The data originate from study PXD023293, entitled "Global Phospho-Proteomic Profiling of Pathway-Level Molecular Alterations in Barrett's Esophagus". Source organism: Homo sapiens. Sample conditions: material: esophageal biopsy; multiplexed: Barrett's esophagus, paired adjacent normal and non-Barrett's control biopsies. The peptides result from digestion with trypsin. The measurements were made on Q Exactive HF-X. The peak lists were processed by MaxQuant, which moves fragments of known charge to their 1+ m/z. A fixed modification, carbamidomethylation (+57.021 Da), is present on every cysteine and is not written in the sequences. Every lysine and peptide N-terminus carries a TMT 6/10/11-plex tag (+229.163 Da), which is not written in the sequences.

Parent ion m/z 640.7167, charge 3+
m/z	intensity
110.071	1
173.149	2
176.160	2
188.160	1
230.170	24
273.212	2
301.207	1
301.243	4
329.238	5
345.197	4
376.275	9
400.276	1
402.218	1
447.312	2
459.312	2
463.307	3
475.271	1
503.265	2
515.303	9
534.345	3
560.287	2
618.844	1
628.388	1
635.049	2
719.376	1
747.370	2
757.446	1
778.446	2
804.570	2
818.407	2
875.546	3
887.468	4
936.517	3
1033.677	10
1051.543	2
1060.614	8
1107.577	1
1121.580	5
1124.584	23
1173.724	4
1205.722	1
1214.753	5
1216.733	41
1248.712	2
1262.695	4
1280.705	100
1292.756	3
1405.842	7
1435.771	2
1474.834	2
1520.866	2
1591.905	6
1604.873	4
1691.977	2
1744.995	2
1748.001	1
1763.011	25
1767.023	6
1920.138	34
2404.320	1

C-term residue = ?
K, that is, lysine.

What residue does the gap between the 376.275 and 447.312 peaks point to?
With a residue mass of 71.037, alanine (A) matches the gap of 71.037.

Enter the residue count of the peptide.
Residue count: 12.

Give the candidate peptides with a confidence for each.
VADISGDTQKAK [99%]

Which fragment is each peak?
376.275 -> y1 | 447.312 -> y2 | 804.570 -> y3 | 1033.677 -> y5 | 1205.722 -> y7 | 1292.756 -> y8 | 1405.842 -> y9 | 1520.866 -> y10 | 1591.905 -> y11 | 329.238 -> b1 | 400.276 -> b2 | 515.303 -> b3 | 628.388 -> b4 | 887.468 -> b7 | 301.243 -> a1 | 1920.138 -> parent | 230.170 -> tag ion

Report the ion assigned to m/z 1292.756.
The signal at m/z 1292.756 is annotated y8: the last 8 residues (SGDTQKAK), charge 1+.

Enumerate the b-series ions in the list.
b1, b2, b3, b4 and b7.